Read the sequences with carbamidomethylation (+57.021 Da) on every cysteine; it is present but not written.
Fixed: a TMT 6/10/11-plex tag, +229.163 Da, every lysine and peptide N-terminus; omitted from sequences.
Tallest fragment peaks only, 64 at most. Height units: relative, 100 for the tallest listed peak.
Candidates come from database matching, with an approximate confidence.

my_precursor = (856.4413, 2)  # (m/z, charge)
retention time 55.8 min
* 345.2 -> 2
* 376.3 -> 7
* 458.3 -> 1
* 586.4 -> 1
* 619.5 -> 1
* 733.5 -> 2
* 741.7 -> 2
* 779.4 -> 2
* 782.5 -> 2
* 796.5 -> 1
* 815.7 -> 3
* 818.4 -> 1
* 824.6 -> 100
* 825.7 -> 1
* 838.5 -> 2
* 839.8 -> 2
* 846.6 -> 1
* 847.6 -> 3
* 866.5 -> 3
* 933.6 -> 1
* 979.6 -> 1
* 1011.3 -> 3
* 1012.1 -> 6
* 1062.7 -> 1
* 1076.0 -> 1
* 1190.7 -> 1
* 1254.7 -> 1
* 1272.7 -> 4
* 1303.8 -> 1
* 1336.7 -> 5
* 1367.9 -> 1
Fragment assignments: y1+ +K at 376.3, y4+ +GAD at 619.5, y6+ +SC at 866.5, b4+ at 733.5, b5+ +I at 846.6, b6+ +S at 933.6, b10+ at 1336.7, p-H2O++ at 847.6
Proposed peptide: DIQM(ox)ISCGADK
Match confidence: 0.99
Mods: oxidation on M4 | Calculated monoisotopic mass: 1710.8686 Da | Precursor error: -0.3 ppm | Intensity explained: 14% | Backbone bonds with an ion: 5 of 10 | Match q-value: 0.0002 | Source protein: WD repeat-containing protein 62 (WDR62, O43379) | Residues: 593-603 | Precursor neutral mass: 1710.868 Da

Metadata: Taxonomy: Homo sapiens. Sample details: run type: fraction series; strain: Jurkat; material: cells; health: T-cell acute lymphoblastic leukemia cell line; time: 4 hours; tmt channels: vehicle (DMSO) x3, ALV1 1 µM, ALV2 1 µM; fraction: 18. Proteolytic enzyme: trypsin. Spectra were recorded on Orbitrap Fusion Lumos using CID fragmentation. The fragment scans are low resolution (about ±0.5 m/z).